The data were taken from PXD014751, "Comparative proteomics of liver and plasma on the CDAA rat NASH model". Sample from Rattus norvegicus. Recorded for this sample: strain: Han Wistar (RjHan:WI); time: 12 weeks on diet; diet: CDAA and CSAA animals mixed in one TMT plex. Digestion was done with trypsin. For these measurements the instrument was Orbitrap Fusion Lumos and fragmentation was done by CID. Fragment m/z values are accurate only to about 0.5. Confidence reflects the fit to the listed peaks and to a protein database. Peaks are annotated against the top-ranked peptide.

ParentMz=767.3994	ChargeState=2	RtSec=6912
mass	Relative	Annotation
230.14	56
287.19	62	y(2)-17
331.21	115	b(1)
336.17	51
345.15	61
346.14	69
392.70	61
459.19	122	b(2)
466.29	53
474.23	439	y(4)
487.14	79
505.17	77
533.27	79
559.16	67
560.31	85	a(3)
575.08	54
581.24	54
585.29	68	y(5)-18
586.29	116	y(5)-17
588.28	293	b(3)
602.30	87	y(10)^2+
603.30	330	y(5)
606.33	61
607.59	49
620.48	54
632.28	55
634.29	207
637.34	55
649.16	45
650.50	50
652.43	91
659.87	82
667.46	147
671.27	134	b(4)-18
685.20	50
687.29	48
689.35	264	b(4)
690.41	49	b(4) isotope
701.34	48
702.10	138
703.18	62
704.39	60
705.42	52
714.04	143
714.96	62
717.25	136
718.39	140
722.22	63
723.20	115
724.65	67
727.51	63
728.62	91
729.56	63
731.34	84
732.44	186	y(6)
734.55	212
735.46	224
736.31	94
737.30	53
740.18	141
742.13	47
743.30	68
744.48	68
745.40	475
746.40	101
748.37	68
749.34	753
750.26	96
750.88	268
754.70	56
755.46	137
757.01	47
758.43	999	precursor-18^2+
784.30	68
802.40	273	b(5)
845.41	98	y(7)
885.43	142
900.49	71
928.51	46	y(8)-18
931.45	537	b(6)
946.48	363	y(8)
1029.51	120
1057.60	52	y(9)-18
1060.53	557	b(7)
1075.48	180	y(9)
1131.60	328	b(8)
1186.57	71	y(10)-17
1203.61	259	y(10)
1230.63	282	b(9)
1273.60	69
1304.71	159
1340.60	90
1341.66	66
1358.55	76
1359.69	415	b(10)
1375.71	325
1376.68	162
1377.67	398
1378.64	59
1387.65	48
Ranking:
1) (tmt)-TQETIEEAVER (confidence 99%)
Molecular formula: C61[13C]4H109N16[15N]O25
Monoisotopic mass: 1532.7885 Da
Precursor mass error: -2.8 ppm
Protein match: von Willebrand factor A domain-containing protein 5A (Vwa5a, Q75WE7)
Measured neutral mass: 1532.784 Da
Specificity: one end was not made by the enzyme
Stretches of unproven order: none